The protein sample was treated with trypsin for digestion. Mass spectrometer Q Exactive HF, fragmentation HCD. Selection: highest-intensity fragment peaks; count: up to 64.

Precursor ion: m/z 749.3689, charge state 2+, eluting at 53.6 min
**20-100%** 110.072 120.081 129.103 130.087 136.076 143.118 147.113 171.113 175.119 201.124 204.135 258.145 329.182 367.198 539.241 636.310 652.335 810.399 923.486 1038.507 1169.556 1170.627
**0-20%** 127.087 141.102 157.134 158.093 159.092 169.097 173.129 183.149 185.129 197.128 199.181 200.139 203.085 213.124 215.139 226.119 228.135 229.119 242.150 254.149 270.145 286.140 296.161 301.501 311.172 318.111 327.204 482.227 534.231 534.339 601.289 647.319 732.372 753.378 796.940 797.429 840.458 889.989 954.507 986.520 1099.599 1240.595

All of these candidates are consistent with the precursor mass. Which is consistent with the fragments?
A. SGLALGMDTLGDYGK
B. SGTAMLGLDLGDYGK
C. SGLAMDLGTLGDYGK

It's C: SGLAMDLGTLGDYGK. How many b and y ions does each candidate match? 11 for A, 6 for B and 14 for C.

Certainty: 0.99
Marked peaks: y1-H2O at 129.103 | y1-NH3 at 130.087 | immonium Y at 136.076 | internal GL-CO at 143.118 | y1 at 147.113 | internal LA-CO at 157.134 | internal GL at 171.113 | internal LA at 185.129 | internal TL-H2O at 197.128 | internal DL-CO at 201.124 | internal AM at 203.085 | y2 at 204.135 | internal TL at 215.139 | internal DL at 229.119 | internal GLA at 242.150 | b3 at 258.145 | internal DLG at 286.140 | b4-H2O at 311.172 | internal AMD at 318.111 | b4 at 329.182 | y3 at 367.198 | y4 at 482.227 | y5 at 539.241 | y6 at 652.335 | y7 at 753.378 | y8 at 810.399 | y9 at 923.486 | y10 at 1038.507 | y11 at 1169.556 | y12 at 1240.595